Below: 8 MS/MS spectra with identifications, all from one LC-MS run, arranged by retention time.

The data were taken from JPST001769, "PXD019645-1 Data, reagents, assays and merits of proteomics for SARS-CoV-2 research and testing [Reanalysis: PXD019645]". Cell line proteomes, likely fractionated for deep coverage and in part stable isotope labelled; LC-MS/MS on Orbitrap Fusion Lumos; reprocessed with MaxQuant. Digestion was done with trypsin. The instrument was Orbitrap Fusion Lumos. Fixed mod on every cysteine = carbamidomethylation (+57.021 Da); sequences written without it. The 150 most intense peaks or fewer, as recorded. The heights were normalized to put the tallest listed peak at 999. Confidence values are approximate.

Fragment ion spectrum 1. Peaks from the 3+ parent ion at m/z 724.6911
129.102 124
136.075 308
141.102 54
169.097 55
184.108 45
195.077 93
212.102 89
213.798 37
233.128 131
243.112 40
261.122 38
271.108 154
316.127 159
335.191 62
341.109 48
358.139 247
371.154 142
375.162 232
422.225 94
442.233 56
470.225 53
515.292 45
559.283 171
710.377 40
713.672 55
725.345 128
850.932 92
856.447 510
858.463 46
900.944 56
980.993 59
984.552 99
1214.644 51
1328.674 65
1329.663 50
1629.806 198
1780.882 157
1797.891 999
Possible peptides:
* NPYPASDVNTEKPSIHSSTK, secure, 99%
Calculated monoisotopic mass: 2171.0495 Da
Observed mass: 2171.051 Da
Fragment annotation: 335.191 y3, 422.225 y4, 559.283 y5, 856.447 y8, 984.552 y9, 1214.644 y11, 1328.674 y12, 1629.806 y15, 850.932 y16++, 1797.891 y17, 980.993 y18++, 212.102 b2, 375.162 b3, 129.102 y1-H2O, 1780.882 y17-NH3, 195.077 b2-NH3, 358.139 b3-NH3, 184.108 a2, 141.102 internal-PA-CO, 169.097 internal-PA, 233.128 internal-PY-CO, 261.122 internal-PY, 371.154 internal-PASD, 470.225 internal-PASDV, 136.075 imm. Y

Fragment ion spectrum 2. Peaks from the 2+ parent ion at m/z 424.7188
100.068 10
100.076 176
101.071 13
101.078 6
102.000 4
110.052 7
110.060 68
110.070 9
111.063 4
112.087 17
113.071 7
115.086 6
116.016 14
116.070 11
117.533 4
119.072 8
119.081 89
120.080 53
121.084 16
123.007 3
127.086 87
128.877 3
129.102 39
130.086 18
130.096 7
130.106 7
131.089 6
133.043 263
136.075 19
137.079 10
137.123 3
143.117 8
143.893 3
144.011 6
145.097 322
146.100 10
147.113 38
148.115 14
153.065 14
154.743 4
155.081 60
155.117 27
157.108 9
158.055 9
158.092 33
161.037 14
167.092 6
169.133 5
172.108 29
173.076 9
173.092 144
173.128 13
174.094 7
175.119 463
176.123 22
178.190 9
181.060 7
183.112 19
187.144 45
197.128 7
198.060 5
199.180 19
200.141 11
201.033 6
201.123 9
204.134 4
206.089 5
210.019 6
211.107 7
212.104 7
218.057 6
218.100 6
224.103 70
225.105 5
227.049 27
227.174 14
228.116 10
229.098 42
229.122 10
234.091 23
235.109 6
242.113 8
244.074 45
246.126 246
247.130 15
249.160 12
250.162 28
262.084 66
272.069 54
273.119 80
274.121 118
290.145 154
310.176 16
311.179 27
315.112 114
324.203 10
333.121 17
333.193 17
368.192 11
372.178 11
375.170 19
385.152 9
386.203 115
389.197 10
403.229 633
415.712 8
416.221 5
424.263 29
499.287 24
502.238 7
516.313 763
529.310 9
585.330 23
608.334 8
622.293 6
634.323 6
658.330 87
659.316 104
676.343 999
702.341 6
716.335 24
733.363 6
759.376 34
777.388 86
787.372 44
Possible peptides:
* ATCLLDR, secure, 99%
Calculated monoisotopic mass: 847.4222 Da
Observed mass: 847.423 Da
Fragment annotation: 175.119 y1, 290.145 y2, 403.229 y3, 516.313 y4, 676.343 y5, 777.388 y6, 389.197 y6++, 173.092 b2, 333.121 b3, 157.108 y1-H2O, 158.092 y1-NH3, 273.119 y2-NH3, 386.203 y3-NH3, 499.287 y4-NH3, 658.330 y5-H2O, 659.316 y5-NH3, 759.376 y6-H2O, 155.081 b2-H2O, 315.112 b3-H2O, 145.097 a2, 415.712 precursor-H2O++, 199.180 internal-LL-CO, 227.174 internal-LL, 234.091 internal-TC-CO, 244.074 internal-TC-H2O, 246.126 internal-CL-CO, 262.084 internal-TC, 274.121 internal-CL, 375.170 internal-TCL, 112.087 imm. R-NH3, 133.043 imm. C(cam), 146.100 a2 isotope, 174.094 b2 isotope, 176.123 y1 isotope, 247.130 internal-CL-CO isotope

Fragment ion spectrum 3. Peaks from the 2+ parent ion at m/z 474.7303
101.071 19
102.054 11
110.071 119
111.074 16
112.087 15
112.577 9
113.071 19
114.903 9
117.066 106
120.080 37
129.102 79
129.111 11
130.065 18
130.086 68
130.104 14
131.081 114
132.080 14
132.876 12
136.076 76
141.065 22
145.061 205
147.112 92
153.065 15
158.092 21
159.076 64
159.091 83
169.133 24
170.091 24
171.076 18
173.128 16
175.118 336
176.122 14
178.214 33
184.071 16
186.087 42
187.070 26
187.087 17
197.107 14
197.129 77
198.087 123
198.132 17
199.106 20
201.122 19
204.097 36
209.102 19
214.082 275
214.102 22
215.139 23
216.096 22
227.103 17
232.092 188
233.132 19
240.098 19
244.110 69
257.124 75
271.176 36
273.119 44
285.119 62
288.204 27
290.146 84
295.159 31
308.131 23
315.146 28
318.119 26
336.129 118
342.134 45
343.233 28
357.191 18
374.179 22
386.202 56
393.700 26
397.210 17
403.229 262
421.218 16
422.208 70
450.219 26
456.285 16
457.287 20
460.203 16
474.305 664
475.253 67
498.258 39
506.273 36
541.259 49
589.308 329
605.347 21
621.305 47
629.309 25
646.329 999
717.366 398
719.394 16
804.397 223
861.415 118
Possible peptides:
* SGSAGWLDR, secure, 99%
Calculated monoisotopic mass: 947.4461 Da
Observed mass: 947.446 Da
Fragment annotation: 175.118 y1, 290.146 y2, 403.229 y3, 589.308 y4, 295.159 y4++, 646.329 y5, 717.366 y6, 804.397 y7, 861.415 y8, 145.061 b2, 232.092 b3, 158.092 y1-NH3, 273.119 y2-NH3, 386.202 y3-NH3, 629.309 y5-NH3, 393.700 y7-H2O++, 422.208 y8-H2O++, 214.082 b3-H2O, 285.119 b4-H2O, 117.066 a2, 204.097 a3, 131.081 internal-SA-CO, 141.065 internal-SA-H2O, 159.076 internal-SA, 198.087 internal-GSA-H2O, 216.096 internal-GSA, 244.110 internal-GW, 315.146 internal-AGW, 357.191 internal-GWL, 112.087 imm. R-NH3, 159.091 imm. W, 176.122 y1 isotope

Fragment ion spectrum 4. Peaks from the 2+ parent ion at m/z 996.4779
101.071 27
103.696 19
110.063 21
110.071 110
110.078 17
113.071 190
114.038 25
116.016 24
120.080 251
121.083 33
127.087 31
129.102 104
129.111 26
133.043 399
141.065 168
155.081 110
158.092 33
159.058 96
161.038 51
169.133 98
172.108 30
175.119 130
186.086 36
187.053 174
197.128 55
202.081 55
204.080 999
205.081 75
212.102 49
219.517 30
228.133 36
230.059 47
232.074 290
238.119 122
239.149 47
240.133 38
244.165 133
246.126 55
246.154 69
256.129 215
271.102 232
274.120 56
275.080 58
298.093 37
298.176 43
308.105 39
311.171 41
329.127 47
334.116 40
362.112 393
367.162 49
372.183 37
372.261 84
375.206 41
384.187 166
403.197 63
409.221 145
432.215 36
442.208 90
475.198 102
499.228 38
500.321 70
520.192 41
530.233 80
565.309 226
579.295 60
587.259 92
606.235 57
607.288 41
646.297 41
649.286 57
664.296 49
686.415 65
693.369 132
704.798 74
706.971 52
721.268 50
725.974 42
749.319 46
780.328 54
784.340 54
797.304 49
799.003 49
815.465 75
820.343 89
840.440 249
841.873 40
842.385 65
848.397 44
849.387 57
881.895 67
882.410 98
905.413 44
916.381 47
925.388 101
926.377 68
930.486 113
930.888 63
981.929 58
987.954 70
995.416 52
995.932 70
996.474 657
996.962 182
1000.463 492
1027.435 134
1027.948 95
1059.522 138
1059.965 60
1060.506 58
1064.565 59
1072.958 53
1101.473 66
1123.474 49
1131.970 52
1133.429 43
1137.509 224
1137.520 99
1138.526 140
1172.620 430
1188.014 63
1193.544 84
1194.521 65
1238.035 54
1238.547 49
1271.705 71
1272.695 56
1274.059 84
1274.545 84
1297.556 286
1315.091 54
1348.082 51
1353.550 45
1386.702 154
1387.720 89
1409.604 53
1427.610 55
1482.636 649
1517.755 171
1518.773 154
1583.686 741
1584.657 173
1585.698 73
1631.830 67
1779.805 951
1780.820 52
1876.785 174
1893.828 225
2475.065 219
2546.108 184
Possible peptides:
* SNCIMDVLEDESVQKPK, secure, 99%
Calculated monoisotopic mass: 1990.9340 Da
Observed mass: 1990.941 Da
Fragment annotation: 244.165 y2, 372.261 y3, 500.321 y4, 686.415 y6, 815.465 y7, 930.486 y8, 1059.522 y9, 1172.620 y10, 1271.705 y11, 1386.702 y12, 1517.755 y13, 202.081 b2, 362.112 b3, 475.198 b4, 606.235 b5, 721.268 b6, 820.343 b7, 129.102 y1-H2O, 916.381 b8-NH3, 334.116 a3, 987.954 precursor-NH3++, 996.474 precursor++, 101.071 imm. Q, 133.043 imm. C(cam)

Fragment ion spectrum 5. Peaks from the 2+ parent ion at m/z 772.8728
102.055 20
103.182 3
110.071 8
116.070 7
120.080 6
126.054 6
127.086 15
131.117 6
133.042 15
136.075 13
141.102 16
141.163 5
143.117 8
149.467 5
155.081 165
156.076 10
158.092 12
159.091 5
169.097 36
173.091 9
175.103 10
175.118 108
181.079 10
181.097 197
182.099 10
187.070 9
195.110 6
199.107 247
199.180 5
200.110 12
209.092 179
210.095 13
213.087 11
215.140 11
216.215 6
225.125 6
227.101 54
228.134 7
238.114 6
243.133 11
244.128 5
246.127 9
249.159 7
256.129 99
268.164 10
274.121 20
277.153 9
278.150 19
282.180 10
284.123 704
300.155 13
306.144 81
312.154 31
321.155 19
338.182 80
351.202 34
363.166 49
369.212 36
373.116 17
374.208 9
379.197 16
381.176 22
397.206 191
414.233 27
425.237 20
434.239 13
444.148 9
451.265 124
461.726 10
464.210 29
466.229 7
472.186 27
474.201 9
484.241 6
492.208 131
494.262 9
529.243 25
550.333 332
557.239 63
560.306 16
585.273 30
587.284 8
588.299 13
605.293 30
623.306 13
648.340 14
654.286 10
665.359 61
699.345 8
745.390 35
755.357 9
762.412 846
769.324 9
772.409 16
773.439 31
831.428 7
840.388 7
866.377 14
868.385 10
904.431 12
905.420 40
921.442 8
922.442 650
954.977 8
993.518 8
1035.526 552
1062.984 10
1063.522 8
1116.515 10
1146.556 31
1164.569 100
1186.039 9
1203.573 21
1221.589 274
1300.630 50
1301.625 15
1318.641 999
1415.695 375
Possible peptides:
* EPPGELCPDVLYR, secure, 99%
Calculated monoisotopic mass: 1543.7341 Da
Observed mass: 1543.731 Da
Fragment annotation: 175.118 y1, 338.182 y2, 451.265 y3, 550.333 y4, 665.359 y5, 762.412 y6, 922.442 y7, 461.726 y7++, 1035.526 y8, 1164.569 y9, 1221.589 y10, 1318.641 y11, 1415.695 y12, 227.101 b2, 381.176 b4, 623.306 b6, 158.092 y1-NH3, 321.155 y2-NH3, 434.239 y3-NH3, 745.390 y6-NH3, 904.431 y7-H2O, 905.420 y7-NH3, 1146.556 y9-H2O, 1203.573 y10-H2O, 1300.630 y11-H2O, 699.345 y12-H2O++, 209.092 b2-H2O, 306.144 b3-H2O, 363.166 b4-H2O, 492.208 b5-H2O, 605.293 b6-H2O, 102.055 a1, 199.107 a2, 127.086 internal-PG-CO, 155.081 internal-PG, 187.070 internal-GE, 195.110 internal-PP, 213.087 internal-PD, 215.140 internal-EL-CO, 243.133 internal-EL, 246.127 internal-LC-CO, 249.159 internal-LY-CO, 274.121 internal-LC, 277.153 internal-LY, 284.123 internal-PGE, 300.155 internal-GEL, 312.154 internal-PDV, 373.116 internal-CPD, 397.206 internal-PGEL, 425.237 internal-PDVL, 472.186 internal-CPDV, 494.262 internal-PPGEL, 557.239 internal-PGELC, 588.299 internal-PDVLY, 654.286 internal-PPGELC, 133.042 imm. C(cam), 136.075 imm. Y, 200.110 a2 isotope, 210.095 b2-H2O isotope, 1301.625 y11-H2O isotope

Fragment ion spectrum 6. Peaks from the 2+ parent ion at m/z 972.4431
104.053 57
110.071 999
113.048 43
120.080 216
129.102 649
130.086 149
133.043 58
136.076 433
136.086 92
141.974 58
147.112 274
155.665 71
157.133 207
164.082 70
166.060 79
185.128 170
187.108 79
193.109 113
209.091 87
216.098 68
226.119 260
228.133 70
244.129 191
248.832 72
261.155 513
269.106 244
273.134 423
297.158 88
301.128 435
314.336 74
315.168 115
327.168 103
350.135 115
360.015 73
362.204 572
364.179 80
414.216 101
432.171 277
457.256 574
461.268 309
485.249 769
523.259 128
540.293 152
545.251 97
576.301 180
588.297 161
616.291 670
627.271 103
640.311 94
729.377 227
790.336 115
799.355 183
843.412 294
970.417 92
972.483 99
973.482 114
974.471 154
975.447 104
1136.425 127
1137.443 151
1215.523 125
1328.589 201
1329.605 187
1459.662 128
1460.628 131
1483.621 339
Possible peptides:
* AIYHMLNMCSFDVTNK, secure, 99%
Calculated monoisotopic mass: 1942.8740 Da
Observed mass: 1942.872 Da
Fragment annotation: 147.112 y1, 261.155 y2, 362.204 y3, 461.268 y4, 576.301 y5, 970.417 y8, 1215.523 y10, 1328.589 y11, 1459.662 y12, 185.128 b2, 485.249 b4, 616.291 b5, 729.377 b6, 843.412 b7, 974.471 b8, 1483.621 b12, 129.102 y1-H2O, 130.086 y1-NH3, 244.129 y2-NH3, 790.336 y13-NH3++, 157.133 a2, 457.256 a4, 588.297 a5, 216.098 internal-TN, 228.133 internal-LN, 269.106 internal-HM, 273.134 internal-YH-CO, 297.158 internal-VTN-H2O, 301.128 internal-YH, 315.168 internal-VTN, 350.135 internal-SFD, 414.216 internal-IYH, 432.171 internal-YHM, 545.251 internal-IYHM, 104.053 imm. M, 110.071 imm. H, 120.080 imm. F, 133.043 imm. C(cam), 136.076 imm. Y

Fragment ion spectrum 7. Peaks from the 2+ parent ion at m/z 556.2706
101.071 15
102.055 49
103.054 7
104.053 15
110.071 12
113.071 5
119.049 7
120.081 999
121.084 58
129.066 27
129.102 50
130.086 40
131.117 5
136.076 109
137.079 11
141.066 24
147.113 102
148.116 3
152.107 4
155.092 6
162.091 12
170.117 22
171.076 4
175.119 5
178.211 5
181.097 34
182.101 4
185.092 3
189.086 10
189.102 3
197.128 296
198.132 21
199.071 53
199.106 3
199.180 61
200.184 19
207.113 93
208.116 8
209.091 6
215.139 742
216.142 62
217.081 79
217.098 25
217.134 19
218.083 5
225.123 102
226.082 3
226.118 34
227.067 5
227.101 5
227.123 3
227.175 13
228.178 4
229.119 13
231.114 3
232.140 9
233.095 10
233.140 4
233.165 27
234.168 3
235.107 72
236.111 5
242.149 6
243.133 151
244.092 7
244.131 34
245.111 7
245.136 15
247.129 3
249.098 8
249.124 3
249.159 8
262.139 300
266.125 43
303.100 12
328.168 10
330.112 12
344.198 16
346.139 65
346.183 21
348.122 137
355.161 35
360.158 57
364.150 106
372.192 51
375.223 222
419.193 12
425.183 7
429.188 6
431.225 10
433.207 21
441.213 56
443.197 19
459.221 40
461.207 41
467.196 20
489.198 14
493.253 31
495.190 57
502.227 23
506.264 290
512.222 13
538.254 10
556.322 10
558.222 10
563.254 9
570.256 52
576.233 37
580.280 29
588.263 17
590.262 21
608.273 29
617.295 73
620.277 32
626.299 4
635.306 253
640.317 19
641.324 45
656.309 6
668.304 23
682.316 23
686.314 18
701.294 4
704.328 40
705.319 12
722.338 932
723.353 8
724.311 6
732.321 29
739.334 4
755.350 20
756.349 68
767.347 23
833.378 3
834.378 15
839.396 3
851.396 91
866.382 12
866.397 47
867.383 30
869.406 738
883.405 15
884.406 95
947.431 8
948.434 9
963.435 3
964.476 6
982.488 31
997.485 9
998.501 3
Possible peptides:
* ELFSEMLDK, secure, 99%
Calculated monoisotopic mass: 1110.5267 Da
Observed mass: 1110.527 Da
Fragment annotation: 147.113 y1, 262.139 y2, 375.223 y3, 506.264 y4, 635.306 y5, 722.338 y6, 869.406 y7, 982.488 y8, 243.133 b2, 129.102 y1-H2O, 130.086 y1-NH3, 244.131 y2-H2O, 245.111 y2-NH3, 617.295 y5-H2O, 704.328 y6-H2O, 851.396 y7-H2O, 964.476 y8-H2O, 225.123 b2-H2O, 372.192 b3-H2O, 459.221 b4-H2O, 588.263 b5-H2O, 102.055 a1, 215.139 a2, 189.086 internal-SE-CO, 199.071 internal-SE-H2O, 207.113 internal-FS-CO, 217.081 internal-SE, 217.098 internal-FS-H2O, 229.119 internal-LD, 235.107 internal-FS, 330.112 internal-SEM-H2O, 346.139 internal-FSE-H2O, 348.122 internal-SEM, 360.158 internal-MLD, 364.150 internal-FSE, 461.207 internal-SEML, 489.198 internal-EMLD, 495.190 internal-FSEM, 104.053 imm. M, 120.081 imm. F, 121.084 imm. F isotope, 148.116 y1 isotope, 208.116 internal-FS-CO isotope, 216.142 a2 isotope, 218.083 internal-SE isotope, 236.111 internal-FS isotope

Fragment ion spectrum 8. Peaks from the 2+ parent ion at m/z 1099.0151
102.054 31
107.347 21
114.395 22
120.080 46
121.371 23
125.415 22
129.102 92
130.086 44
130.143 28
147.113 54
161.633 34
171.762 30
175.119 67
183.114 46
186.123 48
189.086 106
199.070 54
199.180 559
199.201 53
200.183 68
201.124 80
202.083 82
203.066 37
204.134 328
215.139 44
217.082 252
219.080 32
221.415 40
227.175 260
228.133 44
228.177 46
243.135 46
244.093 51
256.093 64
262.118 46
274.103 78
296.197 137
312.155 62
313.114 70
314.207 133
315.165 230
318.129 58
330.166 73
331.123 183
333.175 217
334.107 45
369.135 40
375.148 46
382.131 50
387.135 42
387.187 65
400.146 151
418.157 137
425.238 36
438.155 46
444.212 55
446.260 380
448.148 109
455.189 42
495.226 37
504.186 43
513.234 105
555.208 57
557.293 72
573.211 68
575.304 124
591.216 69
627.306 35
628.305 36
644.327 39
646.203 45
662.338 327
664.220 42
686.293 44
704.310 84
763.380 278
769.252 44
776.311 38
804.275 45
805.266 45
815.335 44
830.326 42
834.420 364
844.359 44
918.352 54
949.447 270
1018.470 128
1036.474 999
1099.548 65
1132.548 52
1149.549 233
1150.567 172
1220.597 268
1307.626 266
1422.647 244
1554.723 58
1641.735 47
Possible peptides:
* IISENSMDSAISDATSELEGK, secure, 99%
Calculated monoisotopic mass: 2196.0104 Da
Observed mass: 2196.016 Da
Fragment annotation: 147.113 y1, 204.134 y2, 333.175 y3, 446.260 y4, 575.304 y5, 662.338 y6, 763.380 y7, 834.420 y8, 949.447 y9, 1036.474 y10, 1149.549 y11, 1220.597 y12, 1307.626 y13, 1422.647 y14, 227.175 b2, 314.207 b3, 557.293 b5, 644.327 b6, 129.102 y1-H2O, 130.086 y1-NH3, 186.123 y2-H2O, 315.165 y3-H2O, 1018.470 y10-H2O, 1132.548 y11-NH3, 296.197 b3-H2O, 425.238 b4-H2O, 627.306 b6-NH3, 199.180 a2, 183.114 internal-IS-H2O, 189.086 internal-TS, 199.070 internal-SE-H2O, 201.124 internal-IS, 202.083 internal-NS, 203.066 internal-DS, 215.139 internal-EL-CO, 217.082 internal-SE, 219.080 internal-SM, 243.135 internal-EL, 244.093 internal-EN, 256.093 internal-DSA-H2O, 274.103 internal-DSA, 312.155 internal-ISE-H2O, 313.114 internal-SEN-H2O, 318.129 internal-TSE, 330.166 internal-ISE, 331.123 internal-SEN, 334.107 internal-SMD, 375.148 internal-SDAT, 387.187 internal-DSAI, 418.157 internal-SENS, 448.148 internal-NSMD, 102.054 imm. E, 200.183 a2 isotope, 228.177 b2 isotope